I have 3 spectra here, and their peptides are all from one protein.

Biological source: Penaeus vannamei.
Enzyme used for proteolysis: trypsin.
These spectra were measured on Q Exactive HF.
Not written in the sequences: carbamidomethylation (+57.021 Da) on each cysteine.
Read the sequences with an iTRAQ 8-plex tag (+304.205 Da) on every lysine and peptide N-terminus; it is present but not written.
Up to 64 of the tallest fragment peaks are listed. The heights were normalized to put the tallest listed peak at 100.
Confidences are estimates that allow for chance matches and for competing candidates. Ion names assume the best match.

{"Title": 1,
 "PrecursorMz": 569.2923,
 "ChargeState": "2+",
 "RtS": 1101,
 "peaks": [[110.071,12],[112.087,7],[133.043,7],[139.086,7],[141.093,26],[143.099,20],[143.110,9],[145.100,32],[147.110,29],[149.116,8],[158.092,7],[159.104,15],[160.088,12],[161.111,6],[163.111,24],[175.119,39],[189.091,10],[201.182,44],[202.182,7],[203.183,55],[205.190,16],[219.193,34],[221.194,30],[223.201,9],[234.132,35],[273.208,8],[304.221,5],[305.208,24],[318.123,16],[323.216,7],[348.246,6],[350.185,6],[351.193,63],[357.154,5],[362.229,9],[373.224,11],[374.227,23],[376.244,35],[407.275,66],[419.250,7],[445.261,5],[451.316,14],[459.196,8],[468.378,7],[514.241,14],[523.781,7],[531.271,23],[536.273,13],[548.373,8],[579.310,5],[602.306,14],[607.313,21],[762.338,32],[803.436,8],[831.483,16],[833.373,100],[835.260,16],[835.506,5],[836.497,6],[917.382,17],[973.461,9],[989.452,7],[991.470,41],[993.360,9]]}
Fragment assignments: {"y1 +R": 175.119, "y4 +PVC": 531.271, "y5 +A": 602.306, "y6 +C": 762.338, "b1 +A": 376.244, "b2 +C": 536.273, "b3 +A": 607.313, "b5 +PV": 803.436, "y1-NH3": 158.092, "y2-NH3": 318.123, "y4-NH3": 514.241, "imm. R-NH3": 112.087, "imm. C(cam)": 133.043}
Best hit: ACAPVCR (confidence 98%)

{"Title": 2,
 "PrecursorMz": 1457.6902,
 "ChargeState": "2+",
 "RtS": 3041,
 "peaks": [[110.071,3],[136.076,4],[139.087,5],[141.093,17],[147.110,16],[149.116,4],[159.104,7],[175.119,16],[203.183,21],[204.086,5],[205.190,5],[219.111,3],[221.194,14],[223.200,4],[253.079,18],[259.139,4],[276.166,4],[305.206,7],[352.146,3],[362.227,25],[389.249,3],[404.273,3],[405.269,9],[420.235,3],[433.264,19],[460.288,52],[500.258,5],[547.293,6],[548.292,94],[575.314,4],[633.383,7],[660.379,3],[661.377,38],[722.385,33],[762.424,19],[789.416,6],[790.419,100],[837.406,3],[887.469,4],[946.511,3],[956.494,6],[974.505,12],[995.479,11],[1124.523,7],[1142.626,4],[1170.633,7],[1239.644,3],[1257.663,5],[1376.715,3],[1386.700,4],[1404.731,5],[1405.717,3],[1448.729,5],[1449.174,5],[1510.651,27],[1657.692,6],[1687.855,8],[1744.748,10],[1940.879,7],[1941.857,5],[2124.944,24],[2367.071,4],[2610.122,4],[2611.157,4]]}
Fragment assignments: {"y1 +R": 175.119, "y2 +T": 276.166, "y3 +L": 389.249, "y4 +A": 460.288, "y5 +D": 575.314, "y6 +F": 722.385, "y7 +D": 837.406, "y9 +GT": 995.479, "y10 +E": 1124.523, "y13 +PCE": 1510.651, "y14 +F": 1657.692, "y15 +S": 1744.748, "y17 +PV": 1940.879, "y19 +PS": 2124.944, "y21 +LE": 2367.071, "b1 +G": 362.227, "b2 +A": 433.264, "b3 +D": 548.292, "b4 +L": 661.377, "b5 +E": 790.419, "b6 +P": 887.469, "b7 +S": 974.505, "b9 +PV": 1170.633, "b10 +S": 1257.663, "b11 +F": 1404.731, "y2-NH3": 259.139, "b7-H2O": 956.494, "b10-H2O": 1239.644, "b11-H2O": 1386.700, "a2": 405.269, "a4": 633.383, "a5": 762.424, "a7": 946.511, "p-NH3^2": 1449.174}
Best hit: GADLEPSPVSFPCEEGTDFDALTR (confidence 99%)

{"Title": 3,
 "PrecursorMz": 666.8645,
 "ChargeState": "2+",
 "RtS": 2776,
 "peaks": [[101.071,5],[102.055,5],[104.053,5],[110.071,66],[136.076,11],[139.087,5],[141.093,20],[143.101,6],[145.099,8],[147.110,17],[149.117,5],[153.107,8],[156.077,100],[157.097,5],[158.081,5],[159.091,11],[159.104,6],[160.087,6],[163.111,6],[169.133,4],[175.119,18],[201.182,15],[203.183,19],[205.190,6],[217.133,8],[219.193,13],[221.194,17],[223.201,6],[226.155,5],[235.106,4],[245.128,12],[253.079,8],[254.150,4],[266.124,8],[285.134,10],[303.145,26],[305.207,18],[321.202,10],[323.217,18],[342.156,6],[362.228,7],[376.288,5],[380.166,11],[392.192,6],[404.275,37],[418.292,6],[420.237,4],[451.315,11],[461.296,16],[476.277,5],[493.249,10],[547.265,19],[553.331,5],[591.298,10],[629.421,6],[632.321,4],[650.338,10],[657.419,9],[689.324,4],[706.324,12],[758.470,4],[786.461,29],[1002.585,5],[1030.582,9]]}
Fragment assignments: {"y1 +H": 156.077, "y2 +F": 303.145, "y4 +PF": 547.265, "b1 +V": 404.275, "b2 +G": 461.296, "b4 +PV": 657.419, "b5 +E": 786.461, "b7 +PF": 1030.582, "y2-H2O": 285.134, "a1": 376.288, "a4": 629.421, "a5": 758.470, "a7": 1002.585, "PF-CO internal": 217.133, "PF internal": 245.128, "GPV internal": 254.150, "PFF internal": 392.192, "imm. E": 102.055, "imm. H": 110.071}
Best hit: VGPVEPFFH (confidence 99%)

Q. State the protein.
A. Peritrophin-44-like protein (C7M84_000705, A0A3R7PRT5).

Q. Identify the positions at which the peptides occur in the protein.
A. ACAPVCR (22-28), GADLEPSPVSFPCEEGTDFDALTR (54-77), VGPVEPFFH (179-187).

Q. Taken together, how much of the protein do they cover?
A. 40 of its 219 residues (18%).